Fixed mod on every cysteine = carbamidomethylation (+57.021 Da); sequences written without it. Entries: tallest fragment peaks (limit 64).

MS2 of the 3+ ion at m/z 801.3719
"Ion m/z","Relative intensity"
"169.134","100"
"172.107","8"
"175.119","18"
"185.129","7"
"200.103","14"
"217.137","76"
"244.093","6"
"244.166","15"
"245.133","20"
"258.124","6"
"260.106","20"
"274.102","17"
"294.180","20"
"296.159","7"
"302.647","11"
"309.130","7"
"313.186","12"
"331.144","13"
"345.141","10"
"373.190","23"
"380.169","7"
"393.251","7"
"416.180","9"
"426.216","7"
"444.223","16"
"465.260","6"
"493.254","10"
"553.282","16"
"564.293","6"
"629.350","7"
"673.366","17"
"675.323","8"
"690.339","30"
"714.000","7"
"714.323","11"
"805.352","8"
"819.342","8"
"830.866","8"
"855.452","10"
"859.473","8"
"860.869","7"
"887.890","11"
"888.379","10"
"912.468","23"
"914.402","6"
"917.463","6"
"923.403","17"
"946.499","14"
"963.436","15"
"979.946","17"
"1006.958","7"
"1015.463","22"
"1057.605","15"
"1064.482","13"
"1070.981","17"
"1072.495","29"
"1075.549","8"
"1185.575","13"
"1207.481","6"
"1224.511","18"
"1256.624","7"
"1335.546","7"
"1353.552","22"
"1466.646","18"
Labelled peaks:
* 294.18 = y2 +FK
* 393.25 = y3 +V
* 553.28 = y4 +C
* 690.34 = y5 +H
* 963.44 = y8 +GTD
* 1064.48 = y9 +T
* 1224.51 = y10 +C
* 1353.55 = y11 +E
* 1466.65 = y12 +L
* 830.87 = y14++ +GH
* 887.89 = y15++ +N
* 923.40 = y16++ +A
* 979.95 = y17++ +L
* 1015.46 = y18++ +A
* 245.13 = b2 +LM
* 373.19 = b3 +Q
* 444.22 = b4 +A
* 1207.48 = y10-NH3
* 1335.55 = y11-H2O
* 914.40 = y16-H2O++
* 1006.96 = y18-NH3++
* 1070.98 = y19-NH3++
* 426.22 = b4-H2O
* 217.14 = a2
* 172.11 = internal QA-CO
* 185.13 = internal AL
* 200.10 = internal QA
* 260.11 = internal MQ
* 274.10 = internal GTD
* 309.13 = internal NGH
* 313.19 = internal QAL
* 331.14 = internal MQA
* 380.17 = internal ANGH
ID: LMQALANGHLECTGTDHCVFK
Estimated confidence: firm
PTMs: only the fixed ones
Protein: dihydropyrimidinase (EmuJ_000953400, A0A068YBB3)
Species: Echinococcus multilocularis
Observed mass: 2401.094 Da
Order not fixed by the main ion series: L1-M2, G8-H9, G14-D16, F20-K21

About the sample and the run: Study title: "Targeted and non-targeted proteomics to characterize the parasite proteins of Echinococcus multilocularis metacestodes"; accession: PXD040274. The sample was taken from Echinococcus multilocularis. Conditions of this sample: material: metacestode vesicle tissue; method: nanoLC C18, Q Exactive, data-dependent label-free. Enzyme: trypsin. Ion dissociation was performed by HCD.